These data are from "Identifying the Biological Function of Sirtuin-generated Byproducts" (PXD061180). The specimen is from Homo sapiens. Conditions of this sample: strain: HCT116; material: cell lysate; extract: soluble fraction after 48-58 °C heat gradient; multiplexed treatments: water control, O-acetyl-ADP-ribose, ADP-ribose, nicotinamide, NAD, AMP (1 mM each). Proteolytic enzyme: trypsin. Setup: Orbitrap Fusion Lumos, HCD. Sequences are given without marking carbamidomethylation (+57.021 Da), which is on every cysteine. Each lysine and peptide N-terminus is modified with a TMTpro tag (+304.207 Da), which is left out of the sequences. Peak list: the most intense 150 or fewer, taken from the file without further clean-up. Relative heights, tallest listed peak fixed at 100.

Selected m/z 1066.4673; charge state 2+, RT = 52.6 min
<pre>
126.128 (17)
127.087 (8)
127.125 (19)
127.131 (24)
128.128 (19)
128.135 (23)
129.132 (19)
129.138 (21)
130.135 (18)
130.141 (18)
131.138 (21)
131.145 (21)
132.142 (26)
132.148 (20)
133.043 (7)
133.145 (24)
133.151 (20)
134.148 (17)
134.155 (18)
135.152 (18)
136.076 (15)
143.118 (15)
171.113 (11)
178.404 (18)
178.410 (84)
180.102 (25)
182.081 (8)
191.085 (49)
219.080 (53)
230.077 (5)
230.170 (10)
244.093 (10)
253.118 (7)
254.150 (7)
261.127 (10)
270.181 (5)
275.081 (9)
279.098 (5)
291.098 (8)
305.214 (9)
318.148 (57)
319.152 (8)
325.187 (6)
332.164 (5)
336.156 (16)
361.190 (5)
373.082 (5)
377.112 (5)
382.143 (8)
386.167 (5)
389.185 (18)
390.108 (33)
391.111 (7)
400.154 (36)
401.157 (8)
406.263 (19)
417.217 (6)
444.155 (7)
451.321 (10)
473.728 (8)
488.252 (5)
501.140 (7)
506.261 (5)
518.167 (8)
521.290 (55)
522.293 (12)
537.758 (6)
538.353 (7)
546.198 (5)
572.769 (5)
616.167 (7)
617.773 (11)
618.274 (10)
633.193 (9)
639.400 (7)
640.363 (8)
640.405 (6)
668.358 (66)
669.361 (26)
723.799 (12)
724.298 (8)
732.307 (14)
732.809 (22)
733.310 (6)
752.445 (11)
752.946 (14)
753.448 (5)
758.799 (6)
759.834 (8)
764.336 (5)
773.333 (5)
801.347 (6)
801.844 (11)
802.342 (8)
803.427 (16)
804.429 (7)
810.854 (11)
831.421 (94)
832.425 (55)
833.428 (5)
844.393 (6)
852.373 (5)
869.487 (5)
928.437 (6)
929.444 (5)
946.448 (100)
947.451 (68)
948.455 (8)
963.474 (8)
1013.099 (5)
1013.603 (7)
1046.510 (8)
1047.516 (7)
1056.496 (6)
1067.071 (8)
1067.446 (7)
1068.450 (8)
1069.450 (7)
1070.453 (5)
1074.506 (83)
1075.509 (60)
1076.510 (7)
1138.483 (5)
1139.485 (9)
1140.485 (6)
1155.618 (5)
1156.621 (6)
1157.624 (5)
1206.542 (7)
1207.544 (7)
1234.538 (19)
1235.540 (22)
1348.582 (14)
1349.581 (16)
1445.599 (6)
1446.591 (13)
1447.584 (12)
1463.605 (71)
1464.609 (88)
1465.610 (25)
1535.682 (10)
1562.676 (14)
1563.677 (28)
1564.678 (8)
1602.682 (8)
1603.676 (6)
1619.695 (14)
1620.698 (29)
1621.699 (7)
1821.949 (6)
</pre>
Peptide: TDFYDQCNDVGLM(+15.99)AY - 0.99
Theoretical neutral mass: 2130.9199 Da; Intensity explained: 68%; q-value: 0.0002; From protein: COP9 signalosome complex subunit 6 (COPS6, Q7L5N1); Residues: 277-291; Protein's organism: Homo sapiens
Labelled peaks:
182.081	y1
253.118	y2
400.154	y3
406.263	b1
521.290	b2
668.358	b3
831.421	b4
946.448	b5
1074.506	b6
1234.538	b7
1348.582	b8
1463.605	b9
1562.676	b10
1619.695	b11
336.156	y3-CH4SO
382.143	y3-H2O
506.261	y5-CH4SO
928.437	b5-H2O
1056.496	b6-H2O
1445.599	b9-H2O
1446.591	b9-NH3
1602.682	b11-NH3
640.363	a3
803.427	a4
1046.510	a6
1206.542	a7
270.181	VGL internal
318.148	GLM(+15.99) internal
332.164	LM(+15.99)A internal
386.167	NDVG internal
389.185	GLM(+15.99)A internal
390.108	CND internal
417.217	VGLM(+15.99) internal
518.167	DQCN internal
133.043	C(cam) immonium
136.076	Y immonium
305.214	intact tag
126.128	reporter ion
127.125	reporter ion
127.131	reporter ion
128.128	reporter ion
128.135	reporter ion
129.132	reporter ion
129.138	reporter ion
130.135	reporter ion
130.141	reporter ion
131.138	reporter ion
131.145	reporter ion
132.142	reporter ion
132.148	reporter ion
133.145	reporter ion
133.151	reporter ion
134.148	reporter ion
134.155	reporter ion
135.152	reporter ion
319.152	GLM(+15.99) internal 13C
391.111	CND internal 13C
401.157	y3 13C
522.293	b2 13C
669.361	b3 13C
804.429	a4 13C
832.425	b4 13C
833.428	b4 13C2
929.444	b5-H2O 13C
947.451	b5 13C
948.455	b5 13C2
1047.516	a6 13C
1075.509	b6 13C
1076.510	b6 13C2
1207.544	a7 13C
1235.540	b7 13C
1349.581	b8 13C
1447.584	b9-NH3 13C
1464.609	b9 13C
1465.610	b9 13C2
1603.676	b11-NH3 13C